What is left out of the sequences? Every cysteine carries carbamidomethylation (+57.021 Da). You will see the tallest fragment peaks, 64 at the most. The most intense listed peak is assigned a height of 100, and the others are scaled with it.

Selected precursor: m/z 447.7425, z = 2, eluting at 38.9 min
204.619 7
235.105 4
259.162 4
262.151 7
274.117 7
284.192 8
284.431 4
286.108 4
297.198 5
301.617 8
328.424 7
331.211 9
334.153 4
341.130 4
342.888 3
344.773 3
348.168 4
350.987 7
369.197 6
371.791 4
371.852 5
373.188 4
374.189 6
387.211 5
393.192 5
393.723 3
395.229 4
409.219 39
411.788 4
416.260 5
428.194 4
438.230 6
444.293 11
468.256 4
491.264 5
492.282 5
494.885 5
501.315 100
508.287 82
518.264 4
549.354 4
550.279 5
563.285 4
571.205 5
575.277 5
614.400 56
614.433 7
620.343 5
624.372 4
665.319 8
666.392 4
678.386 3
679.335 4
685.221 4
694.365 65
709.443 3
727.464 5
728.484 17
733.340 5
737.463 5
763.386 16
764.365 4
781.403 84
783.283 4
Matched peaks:
| m/z | ion |
|---|---|
| 262.151 | y2 +SR |
| 409.219 | y3 +F |
| 508.287 | y4 +V |
| 694.365 | y5 +W |
| 781.403 | y6 +S |
| 491.264 | y4-NH3 |
| 763.386 | y6-H2O |
| 764.365 | y6-NH3 |
| 468.256 | b4-H2O |
| 235.105 | internal FS |
| 274.117 | internal SW |
| 373.188 | internal SWV |
Plausible peptides:
- ISWVFSR, 99%
Mods: none; Formula: C43H63N11O10; Theoretical neutral mass: 893.4759 Da; Error: -6.1 ppm; Bonds covered: 5 of 6; Species: Caulobacter vibrioides; Precursor neutral mass: 893.470 Da; Residues the ladder does not order: S6-R7

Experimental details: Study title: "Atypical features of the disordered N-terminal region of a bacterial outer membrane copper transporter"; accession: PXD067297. The sample under study is from Caulobacter vibrioides NA1000. Conditions of this sample: strain: NA1000; medium: PYE. The proteins underwent trypsin digestion. These spectra were measured on timsTOF Pro.